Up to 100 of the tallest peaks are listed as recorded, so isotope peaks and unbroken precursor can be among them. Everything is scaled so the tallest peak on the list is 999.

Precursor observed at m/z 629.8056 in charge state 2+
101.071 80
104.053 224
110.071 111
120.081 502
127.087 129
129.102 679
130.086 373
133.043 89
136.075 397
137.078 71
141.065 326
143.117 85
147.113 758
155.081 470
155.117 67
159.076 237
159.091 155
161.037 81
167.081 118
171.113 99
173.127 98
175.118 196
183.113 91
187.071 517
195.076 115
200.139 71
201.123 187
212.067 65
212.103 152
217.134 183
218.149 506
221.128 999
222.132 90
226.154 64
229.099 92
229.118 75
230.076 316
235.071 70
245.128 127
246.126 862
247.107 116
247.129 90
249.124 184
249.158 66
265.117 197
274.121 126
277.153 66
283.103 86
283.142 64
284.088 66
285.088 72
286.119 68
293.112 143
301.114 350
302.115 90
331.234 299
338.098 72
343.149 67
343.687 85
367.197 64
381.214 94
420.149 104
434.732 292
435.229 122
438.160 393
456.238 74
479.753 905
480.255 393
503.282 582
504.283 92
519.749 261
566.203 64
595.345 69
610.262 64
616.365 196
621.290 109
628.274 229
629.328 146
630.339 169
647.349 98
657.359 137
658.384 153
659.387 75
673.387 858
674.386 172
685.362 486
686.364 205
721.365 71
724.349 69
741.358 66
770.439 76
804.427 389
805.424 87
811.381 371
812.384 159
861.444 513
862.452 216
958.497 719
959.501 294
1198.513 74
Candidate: ADNPGMGIGDIAK
Estimated confidence: 0.99
Mods: none
Molecular formula: C52H87N15O19S
Monoisotopic mass: 1257.6023 Da
Error: -4.5 ppm
Intensity explained: 53%
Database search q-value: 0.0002
Precursor neutral mass: 1257.597 Da
Order taken from the database: A1-D2, G9-D10
Labelled peaks: 104.053 (imm(M)); 127.087 (PG-CO internal); 129.102 (y1-H2O); 130.086 (y1-NH3); 143.117 (GI-CO internal); 147.113 (y1); 155.081 (PG internal); 159.076 (a2); 171.113 (GI internal); 187.071 (b2); 200.139 (y2-H2O); 201.123 (y2-NH3); 212.103 (NP internal); 218.149 (y2); 229.118 (DI internal); 230.076 (DN internal); 283.103 (b3-H2O); 284.088 (b3-NH3); 301.114 (b3); 302.115 (b3 isotope); 331.234 (y3); 438.160 (b5-NH3); 479.753 (y10 2+); 480.255 (y10 2+ isotope); 503.282 (y5); 504.283 (y5 isotope); 616.365 (y6); 621.290 (prec-NH3 2+); 673.387 (y7); 674.386 (y7 isotope); 804.427 (y8); 805.424 (y8 isotope); 861.444 (y9); 862.452 (y9 isotope); 958.497 (y10); 959.501 (y10 isotope)

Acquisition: The sample material stems from Salmo salar. Sample details: material: blood serum. Protease: trypsin. Recorded with HCD fragmentation (instrument: Q Exactive).